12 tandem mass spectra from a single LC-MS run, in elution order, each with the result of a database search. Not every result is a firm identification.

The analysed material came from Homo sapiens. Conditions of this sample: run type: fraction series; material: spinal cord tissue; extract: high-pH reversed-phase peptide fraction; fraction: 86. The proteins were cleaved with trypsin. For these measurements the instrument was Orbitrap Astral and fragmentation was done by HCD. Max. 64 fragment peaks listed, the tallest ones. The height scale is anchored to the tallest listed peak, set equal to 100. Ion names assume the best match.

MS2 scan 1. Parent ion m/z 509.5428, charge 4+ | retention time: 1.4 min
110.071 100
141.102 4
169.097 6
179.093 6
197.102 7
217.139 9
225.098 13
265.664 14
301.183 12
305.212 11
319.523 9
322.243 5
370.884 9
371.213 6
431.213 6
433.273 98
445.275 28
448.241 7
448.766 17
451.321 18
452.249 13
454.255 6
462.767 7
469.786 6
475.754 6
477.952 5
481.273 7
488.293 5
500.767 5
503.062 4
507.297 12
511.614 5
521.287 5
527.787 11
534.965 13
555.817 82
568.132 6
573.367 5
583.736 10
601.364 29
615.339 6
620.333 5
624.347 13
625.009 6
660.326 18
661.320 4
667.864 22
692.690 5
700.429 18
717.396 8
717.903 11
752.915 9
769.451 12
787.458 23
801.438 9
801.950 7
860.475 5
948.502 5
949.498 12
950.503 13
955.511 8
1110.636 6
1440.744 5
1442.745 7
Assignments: 451.321 [y1]; 319.523 [y5(3+)]; 507.297 [y6(2+)]; 1110.636 [y7]; 555.817 [y7(2+)]; 370.884 [y7(3+)]; 624.347 [y8(2+)]; 667.864 [y9(2+)]; 717.396 [y10(2+)]; 752.915 [y11(2+)]; 801.438 [y12(2+)]; 433.273 [b1]; 601.364 [b3]; 700.429 [b4]; 787.458 [b5]; 462.767 [b6(2+)]; 469.786 [y5-H2O(2+)]; 615.339 [y8-H2O(2+)]; 769.451 [b5-H2O]; 454.255 [b6-NH3(2+)]; 573.367 [a3]; 141.102 [int(PA-CO)]; 169.097 [int(PA)]; 197.102 [int(SH-CO)]; 225.098 [int(SH)]; 448.241 [int(PGHR)]; 110.071 [imm H]; 305.212 [tag ion]; 717.903 [y10(2+) iso1]
Best candidate: [+304.2071]-QPAVSHPGHRPDK[+304.2071] with an M+1 precursor, probability 99%
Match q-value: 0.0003 | Protein match: Tight junction protein 1 (TJP1, Q07157) | Observed mass: 2034.142 Da (M+1 peak) | Order not shown by the fragments: H9-D12

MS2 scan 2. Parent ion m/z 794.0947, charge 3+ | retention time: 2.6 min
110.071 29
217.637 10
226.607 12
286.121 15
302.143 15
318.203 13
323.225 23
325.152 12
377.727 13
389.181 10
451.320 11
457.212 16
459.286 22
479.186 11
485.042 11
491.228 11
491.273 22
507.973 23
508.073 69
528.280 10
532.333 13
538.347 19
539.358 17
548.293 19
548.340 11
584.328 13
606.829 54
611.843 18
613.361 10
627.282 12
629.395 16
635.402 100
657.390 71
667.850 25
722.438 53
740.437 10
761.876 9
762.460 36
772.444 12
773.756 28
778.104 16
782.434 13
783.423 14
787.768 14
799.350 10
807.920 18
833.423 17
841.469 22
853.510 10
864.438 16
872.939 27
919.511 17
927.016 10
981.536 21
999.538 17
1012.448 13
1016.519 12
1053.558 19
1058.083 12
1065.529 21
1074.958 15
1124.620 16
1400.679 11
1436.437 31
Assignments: 451.320 [y1]; 538.347 [y2]; 635.402 [y3]; 318.203 [y3(2+)]; 722.438 [y4]; 459.286 [b2]; 657.390 [b4]; 841.469 [b6]; 999.538 [b8]; 872.939 [b16(2+)]; 981.536 [b8-H2O]; 864.438 [b16-NH3(2+)]; 629.395 [a4]; 787.768 [prec-H2O(3+)]
Best candidate: [+304.2071]-PGPTPSGTN[+0.9840]VGSSGRSPSK[+304.2071] with an M+1 precursor, probability 80%
Observed mass: 2379.262 Da (M+1 peak)

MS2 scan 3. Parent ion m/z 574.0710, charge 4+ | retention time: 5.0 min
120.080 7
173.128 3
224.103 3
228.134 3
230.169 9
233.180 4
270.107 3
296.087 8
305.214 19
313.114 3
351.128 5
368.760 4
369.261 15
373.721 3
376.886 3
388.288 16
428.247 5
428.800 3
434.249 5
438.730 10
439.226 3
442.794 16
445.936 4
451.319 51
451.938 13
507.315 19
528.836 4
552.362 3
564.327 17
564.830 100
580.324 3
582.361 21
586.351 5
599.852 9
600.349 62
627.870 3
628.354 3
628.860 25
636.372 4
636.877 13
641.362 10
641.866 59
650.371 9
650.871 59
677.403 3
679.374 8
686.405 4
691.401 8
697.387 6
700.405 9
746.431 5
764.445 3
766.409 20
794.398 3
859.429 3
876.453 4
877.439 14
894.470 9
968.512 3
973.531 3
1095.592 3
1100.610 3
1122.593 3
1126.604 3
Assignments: 451.319 [y1]; 582.361 [y2]; 697.387 [y3]; 766.409 [y4]; 894.470 [y5]; 369.261 [b1(2+)]; 442.794 [b2(2+)]; 507.315 [b3(2+)]; 564.830 [b4(2+)]; 600.349 [b5(2+)]; 650.871 [b6(2+)]; 700.405 [b7(2+)]; 679.374 [y3-H2O]; 876.453 [y5-H2O]; 877.439 [y5-NH3]; 438.730 [y5-H2O(2+)]; 439.226 [y5-NH3(2+)]; 641.866 [b6-H2O(2+)]; 691.401 [b7-H2O(2+)]; 228.134 [int(VQ)]; 313.114 [int(QS[-18.0106]D)]; 120.080 [imm F]; 305.214 [tag ion]
Best candidate: [+304.2071]-K[+304.2071]FEDATVQS[-18.0106]DMK[+304.2071], probability 70%; else [+304.2071]-K[+304.2071]FEDATVQSD[-18.0106]MK[+304.2071], probability 20%
These differ only in where the modification sits.
Protein match: Heat shock-related 70 kDa protein 2 (HSPA2, P54652) | Observed mass: 2292.255 Da

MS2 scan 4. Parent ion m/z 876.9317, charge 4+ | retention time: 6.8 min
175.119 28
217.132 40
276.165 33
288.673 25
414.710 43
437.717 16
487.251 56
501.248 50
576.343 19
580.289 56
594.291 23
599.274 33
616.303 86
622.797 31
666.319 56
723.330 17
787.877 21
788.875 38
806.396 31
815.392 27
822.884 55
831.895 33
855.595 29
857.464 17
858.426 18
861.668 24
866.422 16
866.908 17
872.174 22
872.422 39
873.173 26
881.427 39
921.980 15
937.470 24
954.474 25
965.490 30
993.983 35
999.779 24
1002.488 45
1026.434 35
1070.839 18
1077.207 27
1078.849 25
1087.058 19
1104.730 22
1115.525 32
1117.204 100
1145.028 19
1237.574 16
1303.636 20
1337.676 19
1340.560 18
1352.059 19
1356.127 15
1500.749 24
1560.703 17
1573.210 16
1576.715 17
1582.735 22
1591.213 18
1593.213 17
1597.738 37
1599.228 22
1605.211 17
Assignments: 175.119 [y1]; 276.165 [y2]; 616.303 [y5]; 1337.676 [y8]; 1500.749 [y9]; 815.392 [y10(2+)]; 1087.058 [y15(2+)]; 576.343 [b2]; 288.673 [b2(2+)]; 501.248 [b5(2+)]; 594.291 [b6(2+)]; 622.797 [b7(2+)]; 666.319 [b8(2+)]; 831.895 [b11(2+)]; 881.427 [b12(2+)]; 1002.488 [b14(2+)]; 599.274 [y5-NH3]; 806.396 [y10-H2O(2+)]; 822.884 [b11-H2O(2+)]; 993.983 [b14-NH3(2+)]; 872.174 [prec-H2O(4+)]; 872.422 [prec-NH3(4+)]
Best candidate: [+304.2071]-RDHC[+57.0215]QWGSPFSVIEYEC[+57.0215]K[+304.2071]PNETR with an M+1 precursor, probability 99%
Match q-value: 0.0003 | Protein match: CB1 cannabinoid receptor-interacting protein 1 (CNRIP1, Q96F85) | Observed mass: 3503.698 Da (M+1 peak) | Order not shown by the fragments: R1-D2, H3-Q5, P9-S11, E16-K18, P19-E21

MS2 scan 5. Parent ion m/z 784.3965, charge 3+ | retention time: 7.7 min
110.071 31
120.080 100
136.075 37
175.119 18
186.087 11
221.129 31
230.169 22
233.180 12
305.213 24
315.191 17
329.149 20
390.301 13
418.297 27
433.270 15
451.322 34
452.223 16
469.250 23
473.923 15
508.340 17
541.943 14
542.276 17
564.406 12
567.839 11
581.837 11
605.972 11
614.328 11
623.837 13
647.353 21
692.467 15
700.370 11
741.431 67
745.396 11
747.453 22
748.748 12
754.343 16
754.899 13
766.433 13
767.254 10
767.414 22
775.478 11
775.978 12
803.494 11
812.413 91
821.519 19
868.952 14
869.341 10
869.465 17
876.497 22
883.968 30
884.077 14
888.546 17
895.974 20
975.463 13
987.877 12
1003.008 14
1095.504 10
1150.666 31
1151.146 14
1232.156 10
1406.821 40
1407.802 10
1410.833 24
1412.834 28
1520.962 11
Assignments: 329.149 [y2]; 433.270 [b1]; 888.546 [b5]; 581.837 [b7(2+)]; 647.353 [b8(2+)]; 754.899 [b11(2+)]; 812.413 [b12(2+)]; 868.952 [b13(2+)]; 1003.008 [b16-H2O(2+)]; 110.071 [imm H]; 120.080 [imm F]; 136.075 [imm Y]; 305.213 [tag ion]
Best candidate: [+304.2071]-QLTLQHHMGSADLNATFY, probability 80%
Observed mass: 2350.168 Da

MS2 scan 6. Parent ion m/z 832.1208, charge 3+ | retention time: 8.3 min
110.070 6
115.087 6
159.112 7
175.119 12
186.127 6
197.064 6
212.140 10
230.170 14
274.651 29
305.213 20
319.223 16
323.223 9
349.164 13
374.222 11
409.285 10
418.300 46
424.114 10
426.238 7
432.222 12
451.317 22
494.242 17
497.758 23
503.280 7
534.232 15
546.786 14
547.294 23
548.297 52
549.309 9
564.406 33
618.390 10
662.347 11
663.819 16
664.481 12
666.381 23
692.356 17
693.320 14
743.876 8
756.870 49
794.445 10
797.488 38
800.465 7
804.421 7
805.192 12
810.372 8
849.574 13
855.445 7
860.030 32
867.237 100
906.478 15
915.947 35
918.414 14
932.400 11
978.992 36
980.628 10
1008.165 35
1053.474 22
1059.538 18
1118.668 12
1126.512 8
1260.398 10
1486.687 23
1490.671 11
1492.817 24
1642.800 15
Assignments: 451.317 [y1]; 564.406 [y2]; 849.574 [y5]; 980.628 [y6]; 548.297 [b3]; 546.786 [b9(2+)]; 692.356 [b11(2+)]; 756.870 [b12(2+)]; 110.070 [imm H]; 305.213 [tag ion]
Best candidate: [+304.2071]-ADGPPHGGVQYEMVSVLK[+304.2071] with an M+2 precursor, probability 80%
Observed mass: 2493.341 Da (M+2 peak)

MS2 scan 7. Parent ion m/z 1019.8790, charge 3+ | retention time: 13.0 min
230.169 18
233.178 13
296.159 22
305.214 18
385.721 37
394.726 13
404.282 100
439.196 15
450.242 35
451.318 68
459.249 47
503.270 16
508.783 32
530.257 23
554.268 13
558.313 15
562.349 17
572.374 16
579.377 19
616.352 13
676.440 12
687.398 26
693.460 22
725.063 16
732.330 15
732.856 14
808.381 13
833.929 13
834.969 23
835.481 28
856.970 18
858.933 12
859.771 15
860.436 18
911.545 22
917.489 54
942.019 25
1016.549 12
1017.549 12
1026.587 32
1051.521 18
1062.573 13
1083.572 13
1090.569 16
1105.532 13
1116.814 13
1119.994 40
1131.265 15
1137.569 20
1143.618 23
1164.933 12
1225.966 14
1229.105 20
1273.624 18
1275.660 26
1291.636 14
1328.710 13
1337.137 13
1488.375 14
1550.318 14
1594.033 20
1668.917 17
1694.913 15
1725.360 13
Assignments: 451.318 [y1]; 579.377 [y2]; 404.282 [b1]; 572.374 [b3]; 687.398 [b4]; 917.489 [b6]; 1016.549 [b7]; 1275.660 [b9]; 562.349 [y2-NH3]; 296.159 [int(PPT)]; 503.270 [int(FARQ)]; 530.257 [int(PPTAY)]; 305.214 [tag ion]; 1017.549 [b7 iso1]
Best candidate: [+304.2071]-VPADTEVVC[+57.0215]APPTAYIDFARQK[+304.2071] with an M+1 precursor, probability 90%
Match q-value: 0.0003 | Protein match: Triosephosphate isomerase (TPI1, P60174) | Observed mass: 3056.615 Da (M+1 peak) | Order not shown by the fragments: P2-A3, T5-E6, V8-C9, A10-R20

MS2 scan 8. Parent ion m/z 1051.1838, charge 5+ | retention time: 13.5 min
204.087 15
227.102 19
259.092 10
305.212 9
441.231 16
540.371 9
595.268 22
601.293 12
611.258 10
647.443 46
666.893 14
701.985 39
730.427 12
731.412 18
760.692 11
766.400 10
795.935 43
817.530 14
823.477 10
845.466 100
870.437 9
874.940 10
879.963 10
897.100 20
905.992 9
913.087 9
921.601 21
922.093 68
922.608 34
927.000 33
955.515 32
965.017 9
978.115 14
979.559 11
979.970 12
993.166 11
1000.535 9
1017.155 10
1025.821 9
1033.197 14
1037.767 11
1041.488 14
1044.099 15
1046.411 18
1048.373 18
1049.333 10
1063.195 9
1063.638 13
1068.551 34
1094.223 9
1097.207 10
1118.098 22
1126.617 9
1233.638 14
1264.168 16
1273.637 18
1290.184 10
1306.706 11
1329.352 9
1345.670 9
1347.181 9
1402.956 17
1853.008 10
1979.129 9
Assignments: 647.443 [y3]; 540.371 [y4(2+)]; 1402.956 [y7]; 701.985 [y7(2+)]; 922.093 [y11(2+)]; 1306.706 [y29(3+)]; 1063.638 [b3]; 666.893 [b6(2+)]; 731.412 [b7(2+)]; 795.935 [b8(2+)]; 845.466 [b9(2+)]; 1853.008 [b10]; 927.000 [b10(2+)]; 955.515 [b11(2+)]; 1068.551 [b13(2+)]; 1118.098 [b14(2+)]; 913.087 [y11-H2O(2+)]; 227.102 [int(PE)]; 259.092 [int(EE)]; 441.231 [int(PLTE)]; 305.212 [tag ion]
Best candidate: [+304.2071]-K[+304.2071]YYPTAEEVYGPEVETIVQEEDTQPLTEPIIK[+304.2071]PVK[+304.2071] with an M+2 precursor, probability 90%
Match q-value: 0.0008 | Protein match: 116 kDa U5 small nuclear ribonucleoprotein component (EFTUD2, Q15029) | Observed mass: 5250.883 Da (M+2 peak) | Order not shown by the fragments: K1-Y3, P4-A6, P12-E13, E15-Q24, P25-E28, P29-I31, P33-K35

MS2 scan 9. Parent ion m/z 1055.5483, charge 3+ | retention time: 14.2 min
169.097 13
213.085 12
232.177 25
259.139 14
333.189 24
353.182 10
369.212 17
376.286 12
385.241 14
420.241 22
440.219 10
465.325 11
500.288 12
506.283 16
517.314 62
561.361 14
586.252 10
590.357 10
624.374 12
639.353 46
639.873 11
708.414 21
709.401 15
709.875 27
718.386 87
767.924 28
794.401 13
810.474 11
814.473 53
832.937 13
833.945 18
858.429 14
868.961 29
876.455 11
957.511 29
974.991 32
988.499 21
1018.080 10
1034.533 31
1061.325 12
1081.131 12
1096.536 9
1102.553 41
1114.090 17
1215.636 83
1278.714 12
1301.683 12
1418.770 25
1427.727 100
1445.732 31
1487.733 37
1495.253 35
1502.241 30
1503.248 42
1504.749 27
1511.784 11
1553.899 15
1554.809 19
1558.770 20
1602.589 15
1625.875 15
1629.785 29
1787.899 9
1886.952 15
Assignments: 333.189 [y3]; 517.314 [y5]; 876.455 [y8]; 1102.553 [y10]; 1215.636 [y11]; 1427.727 [y13]; 1629.785 [y15]; 1886.952 [y18]; 420.241 [b1]; 639.353 [b5(2+)]; 718.386 [b7(2+)]; 767.924 [b8(2+)]; 868.961 [b10(2+)]; 974.991 [b12(2+)]; 1495.253 [b22(2+)]; 259.139 [y2-NH3]; 500.288 [y5-NH3]; 1418.770 [b7-NH3]; 709.875 [b7-NH3(2+)]; 169.097 [int(AP)]; 213.085 [int(PD)]; 586.252 [int(PEMLD)]
Best candidate: [+304.2071]-DFYK[+304.2071]N[+0.9840]GTVMAPDLPEMLDLAGTR with an M+1 precursor, probability 90%
Protein match: Microtubule-associated protein 2 (MAP2, P11137) | Observed mass: 3163.623 Da (M+1 peak) | Order not shown by the fragments: F2-N5, G6-T7, M9-A10, P11-D12, P14-E15, M16-D18, L19-A20, G21-T22

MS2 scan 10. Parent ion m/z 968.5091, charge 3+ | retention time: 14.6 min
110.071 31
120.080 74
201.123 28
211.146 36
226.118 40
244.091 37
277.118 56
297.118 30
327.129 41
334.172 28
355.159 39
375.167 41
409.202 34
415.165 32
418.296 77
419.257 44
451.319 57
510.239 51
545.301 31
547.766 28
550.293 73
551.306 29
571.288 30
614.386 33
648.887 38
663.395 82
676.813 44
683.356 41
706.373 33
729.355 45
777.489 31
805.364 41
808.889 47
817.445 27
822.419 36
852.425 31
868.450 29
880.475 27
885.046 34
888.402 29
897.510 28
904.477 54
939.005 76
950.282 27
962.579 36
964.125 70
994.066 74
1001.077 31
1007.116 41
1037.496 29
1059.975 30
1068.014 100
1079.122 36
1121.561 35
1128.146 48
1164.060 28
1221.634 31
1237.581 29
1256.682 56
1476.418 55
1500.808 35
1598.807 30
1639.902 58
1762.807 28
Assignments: 451.319 [y1]; 663.395 [y3]; 962.579 [y6]; 419.257 [b1]; 550.293 [b2]; 1037.496 [b6]; 120.080 [imm F]
Best candidate: [+304.2071]-NMPFQDGQEFELSISVLPDK[+304.2071] with an M+1 precursor, probability 85%
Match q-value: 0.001 | Protein match: Galectin-10 (CLC, Q05315) | Observed mass: 2902.505 Da (M+1 peak) | Order not shown by the fragments: P3-D6, G7-I14, S15-L17, P18-D19

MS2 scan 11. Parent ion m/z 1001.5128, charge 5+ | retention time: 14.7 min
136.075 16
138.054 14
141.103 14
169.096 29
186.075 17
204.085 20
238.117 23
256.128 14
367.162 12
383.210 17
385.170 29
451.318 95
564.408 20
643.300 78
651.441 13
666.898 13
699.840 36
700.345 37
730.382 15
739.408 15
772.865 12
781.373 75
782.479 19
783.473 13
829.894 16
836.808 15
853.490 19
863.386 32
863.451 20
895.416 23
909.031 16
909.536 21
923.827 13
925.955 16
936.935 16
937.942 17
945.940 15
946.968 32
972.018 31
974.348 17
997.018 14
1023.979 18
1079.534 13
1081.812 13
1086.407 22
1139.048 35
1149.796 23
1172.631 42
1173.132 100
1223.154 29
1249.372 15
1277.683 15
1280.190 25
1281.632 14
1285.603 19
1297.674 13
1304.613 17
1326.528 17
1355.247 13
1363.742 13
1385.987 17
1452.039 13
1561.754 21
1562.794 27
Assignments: 451.318 [y1]; 564.408 [y2]; 651.441 [y3]; 782.479 [y4]; 909.031 [y14(2+)]; 1172.631 [y18(2+)]; 1223.154 [y19(2+)]; 1363.742 [y22(2+)]; 1285.603 [b8]; 643.300 [b8(2+)]; 699.840 [b9(2+)]; 1561.754 [b10]; 781.373 [b10(2+)]; 829.894 [b11(2+)]; 895.416 [b12(2+)]; 945.940 [b13(2+)]; 1355.247 [y22-NH3(2+)]; 772.865 [b10-NH3(2+)]; 936.935 [b13-H2O(2+)]; 238.117 [int(TPG-H2O)]; 256.128 [int(TPG)]; 385.170 [int(PGTE)]; 136.075 [imm Y]; 700.345 [b9(2+) iso1]; 909.536 [y14(2+) iso1]; 1173.132 [y18(2+) iso1]
Best candidate: [+304.2071]-RSDSYQEDIYPMTPGTEPALTPDEWLGGINRDPVLMSLK[+304.2071] with an M+3 precursor, probability 90%
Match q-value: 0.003 | Protein match: Coronin-2B (CORO2B, Q9UQ03) | Observed mass: 5002.528 Da (M+3 peak) | Order not shown by the fragments: R1-D8, P14-E17, P18-L20, P22-W25, L26-L35

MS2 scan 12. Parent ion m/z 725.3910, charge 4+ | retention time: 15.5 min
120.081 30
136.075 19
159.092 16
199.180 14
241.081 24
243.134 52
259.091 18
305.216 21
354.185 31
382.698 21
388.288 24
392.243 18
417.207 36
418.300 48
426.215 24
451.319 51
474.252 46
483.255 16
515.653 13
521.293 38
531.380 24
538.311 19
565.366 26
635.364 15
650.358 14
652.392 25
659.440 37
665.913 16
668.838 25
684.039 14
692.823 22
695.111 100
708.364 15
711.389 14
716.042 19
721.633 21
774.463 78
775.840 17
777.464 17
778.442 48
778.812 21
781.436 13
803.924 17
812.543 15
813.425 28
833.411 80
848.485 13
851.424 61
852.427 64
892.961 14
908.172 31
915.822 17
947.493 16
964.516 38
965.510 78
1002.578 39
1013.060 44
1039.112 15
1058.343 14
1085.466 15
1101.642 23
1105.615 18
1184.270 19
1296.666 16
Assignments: 451.319 [y1]; 565.366 [y2]; 652.392 [y3]; 781.436 [y4]; 418.300 [b1]; 531.380 [b2]; 659.440 [b4]; 774.463 [b5]; 1002.578 [b7]; 1101.642 [b8]; 635.364 [y3-NH3]; 305.216 [tag ion]
Best candidate: [+304.2071]-ILGADLDVVMSLNNLDEESNK[+304.2071] with an M+1 precursor, probability 98%
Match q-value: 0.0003 | Protein match: NADPH--cytochrome P450 reductase (POR, P16435) | Observed mass: 2897.535 Da (M+1 peak) | Order not shown by the fragments: G3-A4, L6-D7, V9-E17